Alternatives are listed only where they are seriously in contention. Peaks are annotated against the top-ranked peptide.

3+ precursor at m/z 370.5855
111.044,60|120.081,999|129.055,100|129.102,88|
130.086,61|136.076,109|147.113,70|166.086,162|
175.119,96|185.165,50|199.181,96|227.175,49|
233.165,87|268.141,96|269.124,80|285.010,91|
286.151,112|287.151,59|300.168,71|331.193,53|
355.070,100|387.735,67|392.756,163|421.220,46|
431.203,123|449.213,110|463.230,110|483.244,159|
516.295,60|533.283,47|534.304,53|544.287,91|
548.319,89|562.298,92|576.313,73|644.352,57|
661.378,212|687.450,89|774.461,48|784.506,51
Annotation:
175.119,y(1) +R
687.450,y(6)
784.506,y(7) +P
392.756,y(7)++
227.175,b(2) +LL
199.181,a(2)
Best candidate: LLVPGTLLKR
Conf.: good
Modified residues: none
Mass error: +1.3 ppm
Matched intensity: 12%
Cleavages seen: 4 of 9
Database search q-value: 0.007
Precursor neutral mass: 1108.735 Da

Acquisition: Protein cleavage by trypsin. Recorded with HCD fragmentation (instrument: Orbitrap Exploris 480).